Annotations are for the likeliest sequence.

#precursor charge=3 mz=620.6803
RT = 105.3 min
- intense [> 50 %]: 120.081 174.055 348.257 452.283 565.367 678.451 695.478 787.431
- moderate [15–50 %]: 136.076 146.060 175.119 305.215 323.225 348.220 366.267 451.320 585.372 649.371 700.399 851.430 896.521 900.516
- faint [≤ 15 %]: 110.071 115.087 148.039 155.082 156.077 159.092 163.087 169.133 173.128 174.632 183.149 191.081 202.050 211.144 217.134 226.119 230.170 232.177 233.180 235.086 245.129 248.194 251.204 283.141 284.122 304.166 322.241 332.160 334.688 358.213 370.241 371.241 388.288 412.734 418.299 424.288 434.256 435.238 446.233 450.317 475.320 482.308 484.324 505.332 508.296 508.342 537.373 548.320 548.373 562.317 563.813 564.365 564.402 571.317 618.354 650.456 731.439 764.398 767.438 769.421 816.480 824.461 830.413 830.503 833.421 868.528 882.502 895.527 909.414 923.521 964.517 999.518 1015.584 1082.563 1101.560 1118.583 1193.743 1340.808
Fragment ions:
F immonium 120.081
W immonium 159.092
y1 175.119
intact tag 305.215
y3-CH4SO 371.241
a1 424.288
y3 435.238
b1 452.283
y4-CH4SO 484.324
a2 537.373
y4 548.320
b2 565.367
y5-CH4SO 585.372
y5 649.371
a3 650.456
b3 678.451
y6-CH4SO 700.399
y6 764.398
y7-CH4SO 787.431
y7-H2O 833.421
y7 851.430
a4 868.528
b4 896.521
y8-CH4SO 900.516
y8 964.517
y9-CH4SO 1118.583
Peptide candidates:
1) (tmtpro)-FLIW(diox)LSDTLLM(ox)R 90%
Mods: a TMTpro tag on the N-terminus, dioxidation on W4 and oxidation on M11
Elemental formula: C80[13C]7H139N17[15N]2O23S
Monoisotopic mass: 1859.0187 Da
Precursor mass error: +0.2 ppm
Backbone bonds with an ion: 10 of 11
Protein: Lysophospholipase D GDPD1 (Gdpd1, Q0VGK4)
Residues: 250-261
Organism: Rattus norvegicus
Measured neutral mass: 1859.019 Da

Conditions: Sample from Rattus norvegicus. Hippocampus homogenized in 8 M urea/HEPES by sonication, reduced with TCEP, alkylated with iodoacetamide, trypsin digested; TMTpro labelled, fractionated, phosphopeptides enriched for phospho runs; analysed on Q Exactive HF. Recorded for this sample: material: hippocampus; time: aged (70 weeks old at start); tmt mix: ethanol gavage and water gavage rats; fraction: 15. Proteolysis was carried out with trypsin. The spectra were recorded on Q Exactive HF.